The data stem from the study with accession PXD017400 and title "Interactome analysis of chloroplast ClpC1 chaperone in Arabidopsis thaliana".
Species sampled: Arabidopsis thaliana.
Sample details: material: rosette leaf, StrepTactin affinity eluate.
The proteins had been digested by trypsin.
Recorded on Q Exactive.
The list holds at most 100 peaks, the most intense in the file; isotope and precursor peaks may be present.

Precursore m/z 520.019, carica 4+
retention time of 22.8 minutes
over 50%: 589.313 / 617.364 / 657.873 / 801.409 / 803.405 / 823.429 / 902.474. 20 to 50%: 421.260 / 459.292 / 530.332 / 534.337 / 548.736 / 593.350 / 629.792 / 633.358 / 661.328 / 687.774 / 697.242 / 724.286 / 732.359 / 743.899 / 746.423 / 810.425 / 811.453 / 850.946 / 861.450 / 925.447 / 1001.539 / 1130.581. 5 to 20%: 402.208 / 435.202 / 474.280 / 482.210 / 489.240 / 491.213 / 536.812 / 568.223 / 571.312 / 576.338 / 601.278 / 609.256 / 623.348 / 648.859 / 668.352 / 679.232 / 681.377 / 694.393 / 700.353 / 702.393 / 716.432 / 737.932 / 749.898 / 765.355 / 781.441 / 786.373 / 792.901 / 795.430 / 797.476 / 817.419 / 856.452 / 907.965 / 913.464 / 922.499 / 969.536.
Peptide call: VYNVDDLKEVVAANKEDR
Match confidence: secure
Mods: none
Elemental formula: C89H145N25O32
Intensity explained: 29%
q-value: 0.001
Measured neutral mass: 2076.047 Da
Residues the ladder does not order: V1-Y2, D6-K8, N14-R18
Peaks accounted for:
803.405 y7
801.409 y14^2
902.474 y8
1130.581 y10
1001.539 y9
850.946 y15^2
732.359 y6
661.328 y5
743.899 y13^2
700.353 b13-17^2
907.965 y16^2
402.208 y7^2
792.901 y14-17^2
786.373 y7-17
Further peaks fit a co-eluting peptide: EIELRAEVSAIQAK [z=3] - y4 459.292, y5 530.332, y6 617.364, y7 716.432